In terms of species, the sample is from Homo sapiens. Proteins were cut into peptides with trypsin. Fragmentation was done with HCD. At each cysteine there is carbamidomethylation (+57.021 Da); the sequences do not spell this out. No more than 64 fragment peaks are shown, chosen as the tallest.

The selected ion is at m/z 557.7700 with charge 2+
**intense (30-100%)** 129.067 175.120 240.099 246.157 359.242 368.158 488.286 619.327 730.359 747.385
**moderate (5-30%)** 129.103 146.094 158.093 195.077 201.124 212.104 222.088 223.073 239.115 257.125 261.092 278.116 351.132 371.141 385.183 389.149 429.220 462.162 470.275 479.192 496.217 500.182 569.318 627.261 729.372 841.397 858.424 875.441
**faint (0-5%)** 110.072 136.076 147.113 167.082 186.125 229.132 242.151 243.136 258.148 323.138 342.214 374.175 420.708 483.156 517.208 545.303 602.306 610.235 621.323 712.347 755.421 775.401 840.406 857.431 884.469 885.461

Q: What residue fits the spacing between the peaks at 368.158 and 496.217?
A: The gap is 128.059, which matches glutamine (Q), residue mass 128.059.

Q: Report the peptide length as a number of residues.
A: 9 residues.

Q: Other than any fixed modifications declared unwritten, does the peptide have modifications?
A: Yes, the following: cyclisation to pyroglutamate on the N-terminus.

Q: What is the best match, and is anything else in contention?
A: (pyro)-QQQQMELAR
Estimated confidence: confident, 99%
Next best: none

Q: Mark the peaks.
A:
- 175.120: y1+
- 246.157: y2+
- 359.242: y3+
- 488.286: y4+
- 619.327: y5+
- 747.385: y6+
- 875.441: y7+
- 240.099: b2+
- 368.158: b3+
- 496.217: b4+
- 627.261: b5+
- 158.093: y1-NH3+
- 229.132: y2-NH3+
- 342.214: y3-NH3+
- 470.275: y4-H2O+
- 602.306: y5-NH3+
- 729.372: y6-H2O+
- 730.359: y6-NH3+
- 857.431: y7-H2O+
- 858.424: y7-NH3+
- 429.220: y7-H2O++
- 222.088: b2-H2O+
- 223.073: b2-NH3+
- 351.132: b3-NH3+
- 479.192: b4-NH3+
- 610.235: b5-NH3+
- 212.104: a2+
- 243.136: EL internal
- 257.125: QQ internal
- 261.092: ME internal
- 371.141: QME-H2O internal
- 374.175: MEL internal
- 385.183: QQQ internal
- 389.149: QME internal
- 517.208: QQME internal

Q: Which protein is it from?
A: Transcription factor SOX-13 (SOX13, Q9UN79), residues 184 to 192.

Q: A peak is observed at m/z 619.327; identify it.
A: m/z 619.327 is assigned as y5+, that is, the last 5 residues (MELAR), charge 1+.